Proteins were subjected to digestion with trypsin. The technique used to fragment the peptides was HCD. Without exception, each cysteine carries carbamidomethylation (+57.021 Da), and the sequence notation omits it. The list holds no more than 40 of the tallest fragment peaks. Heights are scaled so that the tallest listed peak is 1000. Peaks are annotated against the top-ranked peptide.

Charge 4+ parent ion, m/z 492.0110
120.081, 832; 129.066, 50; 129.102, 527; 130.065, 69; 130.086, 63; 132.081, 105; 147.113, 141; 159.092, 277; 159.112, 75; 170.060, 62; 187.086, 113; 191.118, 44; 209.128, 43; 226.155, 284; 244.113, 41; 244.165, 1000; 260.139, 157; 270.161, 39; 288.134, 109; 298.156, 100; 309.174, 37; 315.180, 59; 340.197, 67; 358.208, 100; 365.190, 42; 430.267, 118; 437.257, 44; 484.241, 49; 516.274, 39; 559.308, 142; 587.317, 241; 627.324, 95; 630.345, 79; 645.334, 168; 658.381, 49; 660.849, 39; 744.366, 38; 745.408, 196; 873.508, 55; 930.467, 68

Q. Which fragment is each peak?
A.
mz,ion
147.113,y1 +K
244.165,y2 +P
430.267,y4 +SV
559.308,y5 +E
658.381,y6 +V
745.408,y7 +S
873.508,y8 +K
437.257,y8(2+)
587.317,y11(2+) +GGW
660.849,y12(2+) +F
288.134,b2 +TW
645.334,b6
129.102,y1-H2O
130.086,y1-NH3
226.155,y2-H2O
627.324,b6-H2O
260.139,a2
315.180,int(WK)
358.208,int(KGTA)
120.081,Imm-F
159.092,Imm-W

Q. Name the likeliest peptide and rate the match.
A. TWKGTAFGGWKSVESVPK, 99%

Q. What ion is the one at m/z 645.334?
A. m/z 645.334 represents b6, namely the first 6 residues (TWKGTA), charge 1+.

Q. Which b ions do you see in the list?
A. b2 and b6.

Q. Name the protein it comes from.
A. Alcohol dehydrogenase class-3 (ADH5, P11766), residues 313 to 330.